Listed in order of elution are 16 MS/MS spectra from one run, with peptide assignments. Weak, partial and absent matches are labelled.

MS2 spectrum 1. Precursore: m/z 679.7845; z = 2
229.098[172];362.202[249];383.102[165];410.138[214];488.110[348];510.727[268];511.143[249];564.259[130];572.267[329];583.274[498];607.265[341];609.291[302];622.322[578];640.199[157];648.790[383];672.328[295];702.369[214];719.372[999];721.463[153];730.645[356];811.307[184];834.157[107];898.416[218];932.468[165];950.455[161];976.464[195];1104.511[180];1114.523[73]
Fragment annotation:
362.202 → y3
511.143 → b4
622.322 → y5
640.199 → b5
719.372 → y6
Peptide call: M[Oxidation]DM[Oxidation]TEPPYSQK
Est. probability: 0.90

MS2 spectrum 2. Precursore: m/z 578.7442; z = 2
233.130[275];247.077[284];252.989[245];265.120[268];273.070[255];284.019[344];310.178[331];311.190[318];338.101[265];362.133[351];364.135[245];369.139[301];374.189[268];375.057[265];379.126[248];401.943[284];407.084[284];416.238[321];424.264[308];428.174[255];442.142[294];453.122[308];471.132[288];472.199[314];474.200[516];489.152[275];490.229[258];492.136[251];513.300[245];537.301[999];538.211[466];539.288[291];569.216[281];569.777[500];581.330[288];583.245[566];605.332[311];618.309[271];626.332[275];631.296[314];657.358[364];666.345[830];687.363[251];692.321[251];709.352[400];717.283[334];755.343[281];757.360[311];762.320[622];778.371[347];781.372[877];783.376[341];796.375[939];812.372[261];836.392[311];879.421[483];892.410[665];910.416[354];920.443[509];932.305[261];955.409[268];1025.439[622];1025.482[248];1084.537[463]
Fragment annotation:
247.077 → b2
310.178 → y2
537.301 → y4
666.345 → y5
781.372 → y6
892.410 → y7-H2O
910.416 → y7
1025.439 → y8
Peptide call: MDEDENIYK
Est. probability: 0.99

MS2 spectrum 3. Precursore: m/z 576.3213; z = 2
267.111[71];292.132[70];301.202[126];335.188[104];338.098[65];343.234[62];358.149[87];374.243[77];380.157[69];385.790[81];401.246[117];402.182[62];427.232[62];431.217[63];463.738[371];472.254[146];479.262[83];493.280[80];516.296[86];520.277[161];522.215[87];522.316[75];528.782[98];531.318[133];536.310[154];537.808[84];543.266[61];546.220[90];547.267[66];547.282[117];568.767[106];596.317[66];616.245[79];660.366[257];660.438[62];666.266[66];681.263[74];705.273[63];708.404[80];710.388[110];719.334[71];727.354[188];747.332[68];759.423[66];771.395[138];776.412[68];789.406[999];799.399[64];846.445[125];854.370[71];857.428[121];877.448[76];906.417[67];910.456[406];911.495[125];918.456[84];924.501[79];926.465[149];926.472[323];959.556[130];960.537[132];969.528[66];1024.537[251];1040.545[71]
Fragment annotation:
343.234 → y3-CH4SO
708.404 → y6
759.423 → y7-CH4SO
910.456 → y8
Peptide call: KLSDISTM[Oxidation]LK
Est. probability: 0.60
Alternatives: something else - 0.40
Further peaks fit a co-eluting peptide: LLHELVESGR (2+), giving b4 493.280, y5 547.282, y6 660.366, y7 789.406, y8 926.472

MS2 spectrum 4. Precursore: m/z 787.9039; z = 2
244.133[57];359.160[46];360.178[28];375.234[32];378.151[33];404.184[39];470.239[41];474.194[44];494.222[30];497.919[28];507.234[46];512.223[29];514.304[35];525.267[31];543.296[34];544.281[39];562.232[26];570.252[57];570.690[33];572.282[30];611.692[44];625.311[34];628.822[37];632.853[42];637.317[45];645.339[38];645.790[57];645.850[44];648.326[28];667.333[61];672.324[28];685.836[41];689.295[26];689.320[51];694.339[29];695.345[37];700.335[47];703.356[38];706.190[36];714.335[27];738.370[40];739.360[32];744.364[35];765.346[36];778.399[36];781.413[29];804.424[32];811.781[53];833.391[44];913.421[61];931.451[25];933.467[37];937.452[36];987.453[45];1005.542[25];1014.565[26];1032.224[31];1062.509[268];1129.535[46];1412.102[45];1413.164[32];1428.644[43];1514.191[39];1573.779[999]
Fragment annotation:
375.234 → y3
543.296 → y5-H2O
544.281 → y5-NH3
572.282 → y11-H2O 2+
625.311 → b6-NH3
645.339 → y12 2+
648.326 → y6
694.339 → y13-NH3 2+
738.370 → y14 2+
804.424 → y8
933.467 → y9
1062.509 → y10
1129.535 → b11
Peptide call: VADKVEEVGSDALSR
Est. probability: 0.99

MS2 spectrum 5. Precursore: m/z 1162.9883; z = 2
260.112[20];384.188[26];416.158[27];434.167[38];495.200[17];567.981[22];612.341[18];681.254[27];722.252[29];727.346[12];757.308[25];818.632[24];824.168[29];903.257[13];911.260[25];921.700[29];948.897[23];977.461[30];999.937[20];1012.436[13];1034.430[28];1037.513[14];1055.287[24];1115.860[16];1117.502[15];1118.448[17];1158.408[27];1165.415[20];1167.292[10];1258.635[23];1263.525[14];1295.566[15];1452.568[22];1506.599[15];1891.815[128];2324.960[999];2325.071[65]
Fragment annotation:
416.158 → b4-H2O
434.167 → b4
757.308 → b7
977.461 → y9
1012.436 → b9-H2O
1295.566 → y12
1506.599 → b14
1891.815 → y17
2324.960 → p
Peptide call: VC[Carbamidomethyl]SSPPEC[Carbamidomethyl]LSAC[Carbamidomethyl]TGPSEETEK
Est. probability: 0.90

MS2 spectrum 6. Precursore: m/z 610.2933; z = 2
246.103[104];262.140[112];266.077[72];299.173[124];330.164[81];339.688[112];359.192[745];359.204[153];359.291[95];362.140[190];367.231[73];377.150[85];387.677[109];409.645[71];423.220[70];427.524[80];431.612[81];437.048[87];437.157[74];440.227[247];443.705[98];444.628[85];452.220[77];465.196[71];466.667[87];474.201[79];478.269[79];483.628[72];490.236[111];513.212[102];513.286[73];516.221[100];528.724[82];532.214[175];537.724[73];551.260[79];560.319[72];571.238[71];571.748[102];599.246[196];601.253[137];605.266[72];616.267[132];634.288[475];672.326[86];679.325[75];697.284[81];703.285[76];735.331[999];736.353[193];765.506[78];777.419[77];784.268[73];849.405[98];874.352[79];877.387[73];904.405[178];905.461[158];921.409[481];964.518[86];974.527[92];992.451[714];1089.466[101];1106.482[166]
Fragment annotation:
262.140 → y2
299.173 → b3
359.192 → y3
377.150 → internal TGSM
490.236 → y4
616.267 → y6-H2O
634.288 → y6
735.331 → y7
921.409 → y8
992.451 → y9
1089.466 → y10-NH3
1106.482 → y10
Peptide call: INAWTGSMPDK
Est. probability: 0.99

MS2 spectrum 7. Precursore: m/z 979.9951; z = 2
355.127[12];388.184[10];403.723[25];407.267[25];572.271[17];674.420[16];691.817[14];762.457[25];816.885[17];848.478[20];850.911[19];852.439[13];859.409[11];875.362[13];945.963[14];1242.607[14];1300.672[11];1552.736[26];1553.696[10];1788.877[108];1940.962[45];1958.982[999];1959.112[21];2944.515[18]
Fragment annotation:
407.267 → y3
572.271 → b6
674.420 → y6
848.478 → y8
875.362 → b9
1300.672 → y12
1552.736 → b16
1788.877 → y17
1958.982 → p
Peptide call: AVSEGQSSEHVSSGPIFIK
Est. probability: 0.90

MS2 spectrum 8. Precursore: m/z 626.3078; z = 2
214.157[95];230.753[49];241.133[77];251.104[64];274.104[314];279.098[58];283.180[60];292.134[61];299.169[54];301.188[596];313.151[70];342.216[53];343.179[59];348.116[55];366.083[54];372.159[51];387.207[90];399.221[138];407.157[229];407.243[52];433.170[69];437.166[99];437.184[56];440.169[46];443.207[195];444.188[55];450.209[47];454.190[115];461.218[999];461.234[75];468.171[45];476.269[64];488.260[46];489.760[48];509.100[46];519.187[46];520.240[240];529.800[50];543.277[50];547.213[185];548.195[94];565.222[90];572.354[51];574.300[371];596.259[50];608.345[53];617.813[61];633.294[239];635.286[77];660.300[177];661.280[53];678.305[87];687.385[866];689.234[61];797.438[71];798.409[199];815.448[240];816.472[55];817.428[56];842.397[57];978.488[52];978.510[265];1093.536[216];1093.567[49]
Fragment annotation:
251.104 → internal DY-CO
274.104 → b3
279.098 → internal DY
301.188 → y3
387.207 → internal LIC[Carbamidomethyl]
407.157 → internal DYQ
437.166 → b4
443.207 → y4-H2O
444.188 → y4-NH3
461.218 → y4
489.760 → y8 2+
520.240 → internal DYQL
547.213 → b5-H2O
548.195 → b5-NH3
565.222 → b5
574.300 → y5
660.300 → b6-H2O
661.280 → b6-NH3
678.305 → b6
687.385 → y6
798.409 → y7-NH3
815.448 → y7
978.510 → y8
1093.536 → y9
Peptide call: SADYQLIC[Carbamidomethyl]PGK
Est. probability: 0.99

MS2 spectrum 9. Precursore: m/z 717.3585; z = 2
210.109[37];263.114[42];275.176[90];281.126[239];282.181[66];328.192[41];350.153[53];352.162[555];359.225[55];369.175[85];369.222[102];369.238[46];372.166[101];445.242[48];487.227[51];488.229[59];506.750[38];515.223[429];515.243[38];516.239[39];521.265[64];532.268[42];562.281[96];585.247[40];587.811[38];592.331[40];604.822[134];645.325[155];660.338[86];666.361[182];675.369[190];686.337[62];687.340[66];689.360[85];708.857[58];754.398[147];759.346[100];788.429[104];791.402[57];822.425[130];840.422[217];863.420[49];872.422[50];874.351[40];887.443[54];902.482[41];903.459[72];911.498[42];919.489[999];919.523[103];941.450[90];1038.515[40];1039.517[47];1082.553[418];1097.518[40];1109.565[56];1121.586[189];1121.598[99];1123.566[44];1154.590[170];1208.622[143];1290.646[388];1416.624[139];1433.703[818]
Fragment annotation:
263.114 → b2-H2O
275.176 → y2
281.126 → b2
352.162 → b3
372.166 → internal HAY
445.242 → internal PFLS
487.227 → a4
506.750 → b9-H2O 2+
515.223 → b4
562.281 → y5
645.325 → internal PFLSAE
675.369 → y6
708.857 → p-NH3 2+
759.346 → b6
822.425 → y7
872.422 → b7
919.489 → y8
941.450 → b8-H2O
1082.553 → y9
1290.646 → y11
1433.703 → p
Peptide call: [Acetyl]-THAYPFLSAEQK
Est. probability: 0.99

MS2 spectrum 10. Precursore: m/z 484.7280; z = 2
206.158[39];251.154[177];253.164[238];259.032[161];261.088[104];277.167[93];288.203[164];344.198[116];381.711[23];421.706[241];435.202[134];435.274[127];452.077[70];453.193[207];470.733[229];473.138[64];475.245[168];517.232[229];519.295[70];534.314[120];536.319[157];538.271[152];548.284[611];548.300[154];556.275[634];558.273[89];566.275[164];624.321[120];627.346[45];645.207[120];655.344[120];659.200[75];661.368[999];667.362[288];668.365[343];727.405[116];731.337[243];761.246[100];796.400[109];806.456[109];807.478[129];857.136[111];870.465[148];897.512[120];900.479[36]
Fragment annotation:
288.203 → y2
435.274 → y3
519.295 → y4-NH3
536.319 → y4
667.362 → y5
796.400 → y6
Peptide call: DGEMTFLR
Est. probability: 0.90

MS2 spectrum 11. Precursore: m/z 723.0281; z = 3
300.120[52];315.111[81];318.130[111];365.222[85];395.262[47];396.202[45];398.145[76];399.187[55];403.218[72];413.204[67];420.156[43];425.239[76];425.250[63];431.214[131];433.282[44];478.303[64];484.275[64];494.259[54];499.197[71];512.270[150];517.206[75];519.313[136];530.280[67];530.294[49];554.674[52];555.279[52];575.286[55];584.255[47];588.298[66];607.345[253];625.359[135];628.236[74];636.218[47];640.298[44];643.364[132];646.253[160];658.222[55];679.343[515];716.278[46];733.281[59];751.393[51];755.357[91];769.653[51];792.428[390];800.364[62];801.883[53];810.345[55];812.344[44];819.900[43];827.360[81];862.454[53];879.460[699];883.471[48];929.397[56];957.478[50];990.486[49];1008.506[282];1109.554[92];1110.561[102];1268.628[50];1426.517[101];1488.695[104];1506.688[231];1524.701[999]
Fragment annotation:
300.120 → internal TES-H2O
315.111 → internal PC[Carbamidomethyl]G
318.130 → internal TES
420.156 → internal C[Carbamidomethyl]GTT
425.239 → b4-H2O
431.214 → internal LTES
512.270 → b5-H2O
517.206 → internal PC[Carbamidomethyl]GTT
519.313 → y5
530.280 → b5
555.279 → y10 2+
625.359 → b6-H2O
643.364 → b6
646.253 → internal PC[Carbamidomethyl]GTTE
679.343 → y6
792.428 → y7
879.460 → y8
957.478 → b9
990.486 → y9-H2O
1008.506 → y9
1109.554 → y10
1110.561 → y10 13C
1506.688 → y14-H2O
1524.701 → y14
Peptide call: VLTESIPC[Carbamidomethyl]GTTESIC[Carbamidomethyl]STAIK
Est. probability: 0.90

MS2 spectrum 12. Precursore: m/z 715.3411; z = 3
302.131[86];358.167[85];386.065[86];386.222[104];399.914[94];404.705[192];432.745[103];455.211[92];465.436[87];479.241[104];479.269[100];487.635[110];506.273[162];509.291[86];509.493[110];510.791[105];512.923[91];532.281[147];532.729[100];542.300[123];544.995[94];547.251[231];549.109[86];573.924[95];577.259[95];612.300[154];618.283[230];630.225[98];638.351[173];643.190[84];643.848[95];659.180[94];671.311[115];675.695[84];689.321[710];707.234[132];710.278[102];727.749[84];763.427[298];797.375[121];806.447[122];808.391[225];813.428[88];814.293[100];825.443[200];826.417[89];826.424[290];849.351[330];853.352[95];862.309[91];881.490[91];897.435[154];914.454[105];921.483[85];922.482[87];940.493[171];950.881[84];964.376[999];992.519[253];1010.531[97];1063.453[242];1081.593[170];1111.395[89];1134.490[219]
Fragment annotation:
404.705 → b7-H2O 2+
532.281 → b10-H2O 2+
547.251 → y4
618.283 → y5
671.311 → y6-H2O
689.321 → y6
808.391 → b7-H2O
826.417 → b7
849.351 → y7
921.483 → b8-H2O
922.482 → b8-NH3
964.376 → y8
992.519 → b9-H2O
1010.531 → b9
1063.453 → y9
1134.490 → y10
Peptide call: EWKPAVDLAAVDC[Carbamidomethyl]AAEENR
Est. probability: 0.90

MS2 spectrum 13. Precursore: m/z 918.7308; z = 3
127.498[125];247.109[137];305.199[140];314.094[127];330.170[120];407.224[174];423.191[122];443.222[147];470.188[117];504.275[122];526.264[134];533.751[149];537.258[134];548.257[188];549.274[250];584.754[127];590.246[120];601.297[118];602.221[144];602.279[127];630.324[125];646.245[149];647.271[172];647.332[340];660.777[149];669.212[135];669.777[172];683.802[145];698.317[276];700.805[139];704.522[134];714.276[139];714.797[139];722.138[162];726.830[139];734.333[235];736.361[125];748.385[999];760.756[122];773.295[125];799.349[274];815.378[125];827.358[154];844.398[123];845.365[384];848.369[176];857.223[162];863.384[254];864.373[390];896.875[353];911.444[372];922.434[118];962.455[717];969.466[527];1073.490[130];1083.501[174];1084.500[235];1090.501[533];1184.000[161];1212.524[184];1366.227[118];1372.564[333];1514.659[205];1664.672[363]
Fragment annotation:
443.222 → b4-H2O
548.257 → y6
647.332 → y7
734.333 → b7
748.385 → y8
845.365 → b8-H2O
863.384 → b8
896.875 → y16 2+
911.444 → y9
962.455 → b9
1073.490 → b10-NH3
1083.501 → y11
1084.500 → y11 13C
1090.501 → b10
1212.524 → y12
1372.564 → y13
1664.672 → y15
Peptide call: ELFAADSEVQYEC[Carbamidomethyl]EDGYTVEGGGTK
Est. probability: 0.90

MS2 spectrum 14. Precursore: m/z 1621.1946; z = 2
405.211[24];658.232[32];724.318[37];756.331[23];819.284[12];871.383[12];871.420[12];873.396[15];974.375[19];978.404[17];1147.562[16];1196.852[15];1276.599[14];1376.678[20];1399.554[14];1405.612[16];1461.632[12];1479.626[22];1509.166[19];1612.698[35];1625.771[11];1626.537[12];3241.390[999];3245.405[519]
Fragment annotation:
405.211 → y3
724.318 → y6
871.383 → y7
1147.562 → y9
1276.599 → y10
1405.612 → y11
1461.632 → b13
1612.698 → p-NH3 2+
3241.390 → p
Peptide call: VQGQATAM[Oxidation]DWDEIYPDEEYIFGDFTER
Est. probability: 0.90

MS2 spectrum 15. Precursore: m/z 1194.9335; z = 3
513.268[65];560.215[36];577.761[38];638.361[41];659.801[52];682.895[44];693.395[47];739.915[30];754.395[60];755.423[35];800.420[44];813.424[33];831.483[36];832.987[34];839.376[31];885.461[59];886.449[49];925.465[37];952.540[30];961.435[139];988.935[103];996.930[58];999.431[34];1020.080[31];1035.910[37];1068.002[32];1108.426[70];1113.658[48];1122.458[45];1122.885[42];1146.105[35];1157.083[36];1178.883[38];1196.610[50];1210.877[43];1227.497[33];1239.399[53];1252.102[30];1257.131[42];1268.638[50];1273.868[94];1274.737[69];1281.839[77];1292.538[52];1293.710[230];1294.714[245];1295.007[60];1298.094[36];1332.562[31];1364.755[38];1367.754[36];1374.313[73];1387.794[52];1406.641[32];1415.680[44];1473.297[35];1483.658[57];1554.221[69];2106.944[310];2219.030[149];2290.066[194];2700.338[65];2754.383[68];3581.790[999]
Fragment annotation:
513.268 → b5
638.361 → y10-H2O 2+
693.395 → y5
831.483 → y14 2+
885.461 → b8
1293.710 → y10
1294.714 → y10 13C
1364.755 → y11
2219.030 → b20
2290.066 → b21
Peptide call: NLDGLLQMPYGC[Carbamidomethyl]GEQNMALLAPNIYILEYLR
Est. probability: 0.60
Alternatives: something else - 0.40

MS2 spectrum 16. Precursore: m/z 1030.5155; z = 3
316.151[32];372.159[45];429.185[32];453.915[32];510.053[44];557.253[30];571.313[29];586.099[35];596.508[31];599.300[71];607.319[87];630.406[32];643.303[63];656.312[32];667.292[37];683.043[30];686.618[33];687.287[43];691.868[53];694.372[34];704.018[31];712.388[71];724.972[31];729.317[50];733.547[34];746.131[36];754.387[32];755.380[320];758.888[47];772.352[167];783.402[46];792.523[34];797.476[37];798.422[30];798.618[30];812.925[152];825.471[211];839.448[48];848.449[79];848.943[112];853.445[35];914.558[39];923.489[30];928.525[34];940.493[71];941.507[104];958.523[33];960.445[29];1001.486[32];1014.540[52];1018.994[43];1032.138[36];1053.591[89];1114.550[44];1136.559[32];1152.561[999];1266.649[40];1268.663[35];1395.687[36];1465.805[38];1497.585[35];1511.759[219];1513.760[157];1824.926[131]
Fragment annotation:
316.151 → internal DLS
571.313 → a6
599.300 → b6
607.319 → y5
694.372 → b7-H2O
712.388 → b7
754.387 → y6
797.476 → a8
825.471 → b8
853.445 → y7
940.493 → b9
1018.994 → y18 2+
1053.591 → b10
1152.561 → y10
1268.663 → b12
1511.759 → b14
1824.926 → b17
Peptide call: GLGELELLDLSQNELAEIPDSVFEMLSK
Est. probability: 0.90

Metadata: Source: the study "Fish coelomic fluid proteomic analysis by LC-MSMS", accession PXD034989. Digest: trypsin. Instrument = timsTOF Pro.